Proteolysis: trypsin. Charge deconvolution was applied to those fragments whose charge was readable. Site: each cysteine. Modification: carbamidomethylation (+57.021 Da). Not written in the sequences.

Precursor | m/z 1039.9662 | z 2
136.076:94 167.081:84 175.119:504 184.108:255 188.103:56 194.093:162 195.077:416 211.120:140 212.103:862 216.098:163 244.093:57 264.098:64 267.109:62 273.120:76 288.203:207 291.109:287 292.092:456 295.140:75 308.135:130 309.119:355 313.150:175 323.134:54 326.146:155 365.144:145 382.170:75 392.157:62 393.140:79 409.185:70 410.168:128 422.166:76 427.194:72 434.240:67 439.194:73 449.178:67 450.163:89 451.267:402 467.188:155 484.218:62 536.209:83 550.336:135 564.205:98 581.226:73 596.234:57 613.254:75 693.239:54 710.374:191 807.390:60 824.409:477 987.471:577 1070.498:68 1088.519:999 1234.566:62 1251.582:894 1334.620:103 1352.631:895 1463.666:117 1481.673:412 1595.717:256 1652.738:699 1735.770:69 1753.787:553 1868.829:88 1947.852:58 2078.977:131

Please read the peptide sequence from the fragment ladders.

Precursor at m/z 1039.9662 and 2+, hence neutral mass 2077.918 Da.

Here is the y series, read from the C-terminus and starting from water plus a proton (19.018):
y1 175.119: +156.101 = R
y2 288.203: +113.084 = L/I
y3 451.267: +163.064 = Y
y4 550.336: +99.069 = V
y6 824.409: +274.073 = a gap (could be C(+57.02) + N, in either order)
y7 987.471: +163.062 = Y
y8 1088.519: +101.048 = T
y9 1251.582: +163.063 = Y
y10 1352.631: +101.049 = T
y11 1481.673: +129.042 = E
y12 1595.717: +114.044 = N
y13 1652.738: +57.021 = G
y14 1753.787: +101.049 = T
MH+ minus the last y ion: 325.14 = residues not identified by this step

Series: b; read from: N-terminus; start: a proton (1.007):
b2 212.103: +211.096 = a gap (could be N + P, in either order)
b3 326.146: +114.043 = N
b4 427.194: +101.048 = T
b5 484.218: +57.024 = G

What the steps support is [211.096]NTGNETYTY[274.073]VYLR; they leave the rest open. Mass does not tell L from I, so L stands for either.

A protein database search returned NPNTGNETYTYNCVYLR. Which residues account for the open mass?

211.096 = NP (calculated 211.096)
274.073 = NC(cam) (calculated 274.074)
The peptide's calculated mass is 2077.916 Da.

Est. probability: 0.99
Interpreted peaks:
175.119  y1+
288.203  y2+
451.267  y3+
550.336  y4+
824.409  y6+
987.471  y7+
1088.519  y8+
1251.582  y9+
1352.631  y10+
1481.673  y11+
1595.717  y12+
1652.738  y13+
1753.787  y14+
212.103  b2+
326.146  b3+
427.194  b4+
484.218  b5+
434.240  y3-NH3+
807.390  y6-NH3+
1234.566  y9-NH3+
1334.620  y10-H2O+
1463.666  y11-H2O+
1735.770  y14-H2O+
1947.852  y16-NH3+
194.093  b2-H2O+
195.077  b2-NH3+
308.135  b3-H2O+
309.119  b3-NH3+
409.185  b4-H2O+
410.168  b4-NH3+
467.188  b5-NH3+
581.226  b6-NH3+
184.108  a2+
188.103  int NT-CO
216.098  int NT
244.093  int NE
273.120  int NTG
295.140  int PNT-H2O
313.150  int PNT
613.254  int PNTGNE
136.076  Y immonium